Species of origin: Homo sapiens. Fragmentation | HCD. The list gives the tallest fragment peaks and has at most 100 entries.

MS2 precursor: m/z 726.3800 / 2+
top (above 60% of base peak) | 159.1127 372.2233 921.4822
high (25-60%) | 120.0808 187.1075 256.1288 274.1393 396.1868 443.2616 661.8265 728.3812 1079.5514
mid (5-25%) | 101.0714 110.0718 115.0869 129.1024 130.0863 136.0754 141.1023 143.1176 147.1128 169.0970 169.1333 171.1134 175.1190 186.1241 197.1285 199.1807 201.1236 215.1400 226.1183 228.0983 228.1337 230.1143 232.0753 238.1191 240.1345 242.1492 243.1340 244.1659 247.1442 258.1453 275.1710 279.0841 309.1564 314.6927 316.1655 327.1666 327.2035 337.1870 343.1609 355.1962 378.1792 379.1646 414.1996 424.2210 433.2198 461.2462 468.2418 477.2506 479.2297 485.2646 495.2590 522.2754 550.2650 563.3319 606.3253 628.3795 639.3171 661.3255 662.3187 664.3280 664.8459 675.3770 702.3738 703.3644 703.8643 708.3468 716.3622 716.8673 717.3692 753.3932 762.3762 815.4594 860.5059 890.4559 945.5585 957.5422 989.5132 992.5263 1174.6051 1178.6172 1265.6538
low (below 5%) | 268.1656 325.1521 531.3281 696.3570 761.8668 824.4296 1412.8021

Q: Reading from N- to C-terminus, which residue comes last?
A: Lysine, symbol K.

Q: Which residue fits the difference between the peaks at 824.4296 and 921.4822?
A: Between the peaks lies a gap of 97.0526, matching proline (P), for which the residue mass is 97.0528.

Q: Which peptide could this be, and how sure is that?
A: SVSVSAPAFYAPQK
Confidence: confident

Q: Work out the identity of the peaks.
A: 147.1128 -> y1; 275.1710 -> y2; 372.2233 -> y3; 443.2616 -> y4; 606.3253 -> y5; 753.3932 -> y6; 824.4296 -> y7; 921.4822 -> y8; 461.2462 -> y8++; 992.5263 -> y9; 1079.5514 -> y10; 1178.6172 -> y11; 1265.6538 -> y12; 187.1075 -> b2; 274.1393 -> b3; 129.1024 -> y1-H2O; 130.0863 -> y1-NH3; 258.1453 -> y2-NH3; 169.0970 -> b2-H2O; 256.1288 -> b3-H2O; 355.1962 -> b4-H2O; 159.1127 -> a2; 717.3692 -> p-H2O++; 226.1183 -> internal-PQ; 240.1345 -> internal-APA; 316.1655 -> internal-PAF; 327.1666 -> internal-SAPA; 479.2297 -> internal-PAFY; 550.2650 -> internal-PAFYA; 101.0714 -> Q immonium; 120.0808 -> F immonium; 136.0754 -> Y immonium